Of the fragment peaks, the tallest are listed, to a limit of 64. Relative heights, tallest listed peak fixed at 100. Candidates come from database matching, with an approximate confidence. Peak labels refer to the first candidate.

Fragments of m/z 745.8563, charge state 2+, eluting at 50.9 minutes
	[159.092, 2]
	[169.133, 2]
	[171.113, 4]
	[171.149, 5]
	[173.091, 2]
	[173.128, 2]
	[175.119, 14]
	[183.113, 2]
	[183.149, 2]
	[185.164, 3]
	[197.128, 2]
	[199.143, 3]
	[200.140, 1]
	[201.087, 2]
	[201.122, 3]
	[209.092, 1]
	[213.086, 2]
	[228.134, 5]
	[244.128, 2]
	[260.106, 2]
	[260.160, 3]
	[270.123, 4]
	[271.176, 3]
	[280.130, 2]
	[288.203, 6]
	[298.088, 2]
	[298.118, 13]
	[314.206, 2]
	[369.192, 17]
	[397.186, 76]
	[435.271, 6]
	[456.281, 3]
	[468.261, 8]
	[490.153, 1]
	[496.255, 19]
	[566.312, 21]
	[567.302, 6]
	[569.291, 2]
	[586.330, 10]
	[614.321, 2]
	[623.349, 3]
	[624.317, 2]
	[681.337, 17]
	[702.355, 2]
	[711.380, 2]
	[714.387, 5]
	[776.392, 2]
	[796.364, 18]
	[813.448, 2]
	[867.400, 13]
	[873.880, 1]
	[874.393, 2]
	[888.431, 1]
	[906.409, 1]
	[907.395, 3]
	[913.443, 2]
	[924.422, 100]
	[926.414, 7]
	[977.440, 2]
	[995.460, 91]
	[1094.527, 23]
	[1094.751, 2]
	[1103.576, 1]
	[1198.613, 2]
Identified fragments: 924.422 = y8, 995.460 = y9, 397.186 = b3, 1094.527 = y10, 566.312 = y4, 496.255 = b4, 796.364 = y6, 369.192 = a3, 681.337 = y5, 175.119 = y1, 298.118 = b2, 867.400 = y7, 468.261 = a4, 288.203 = y2, 435.271 = y3, 171.149 = internal VV-CO, 228.134 = internal VAG, 171.113 = internal VA, 270.123 = a2, 907.395 = b9-H2O, 271.176 = y2-NH3, 199.143 = internal VV, 159.092 = Imm-W, 977.440 = y9-H2O, 624.317 = b6, 906.409 = y8-H2O
Proposed peptide: [Gln->pyro-Glu]-QWVVAGADDMFIR [confident, 99%]
Molecular formula: C68H99N17O19S
Monoisotopic mass: 1489.7024 Da
Error: -2.9 ppm
Intensity explained: 84%
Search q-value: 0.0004
Neutral mass: 1489.698 Da
Residues the ladder does not order: Q1-W2

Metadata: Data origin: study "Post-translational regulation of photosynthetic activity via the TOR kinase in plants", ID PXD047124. The specimen is from Nicotiana benthamiana. Experimental condition: material: leaf; treatment: AZD-8055 (TOR inhibitor); dose: 10 µM. The protease used was trypsin. Peptides were fragmented with HCD and the spectra were recorded on Q Exactive.